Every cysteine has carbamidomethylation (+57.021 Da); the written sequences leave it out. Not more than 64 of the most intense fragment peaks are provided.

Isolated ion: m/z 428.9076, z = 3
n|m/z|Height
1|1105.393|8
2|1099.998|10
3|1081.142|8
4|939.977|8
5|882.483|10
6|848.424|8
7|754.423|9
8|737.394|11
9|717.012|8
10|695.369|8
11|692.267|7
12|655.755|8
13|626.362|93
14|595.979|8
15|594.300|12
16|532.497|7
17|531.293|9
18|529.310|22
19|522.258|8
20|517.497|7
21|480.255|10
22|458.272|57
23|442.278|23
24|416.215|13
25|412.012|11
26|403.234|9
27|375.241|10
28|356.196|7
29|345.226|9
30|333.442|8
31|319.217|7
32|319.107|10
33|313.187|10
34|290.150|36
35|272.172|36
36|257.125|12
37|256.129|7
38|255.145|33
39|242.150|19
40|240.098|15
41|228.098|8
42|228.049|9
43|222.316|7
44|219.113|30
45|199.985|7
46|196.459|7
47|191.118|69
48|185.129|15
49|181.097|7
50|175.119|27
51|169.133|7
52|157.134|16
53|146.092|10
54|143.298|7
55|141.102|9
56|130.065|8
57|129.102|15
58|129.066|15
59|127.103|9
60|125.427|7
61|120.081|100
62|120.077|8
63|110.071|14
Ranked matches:
  AFALQQPASVPR [99%]
Mods: none; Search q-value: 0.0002
Explained peaks: 175.119 y1, 272.172 y2, 458.272 y4, 529.310 y5, 626.362 y6, 754.423 y7, 882.483 y8, 219.113 b2, 290.150 b3, 403.234 b4, 531.293 b5, 255.145 y2-NH3, 737.394 y7-NH3, 191.118 a2, 375.241 a4, 157.134 internal AL-CO, 185.129 internal AL, 242.150 internal LQ, 256.129 internal PAS, 257.125 internal QQ, 313.187 internal ALQ, 120.081 immonium F

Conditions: Proteins were cut into peptides with trypsin. Acquisition was done on Q Exactive.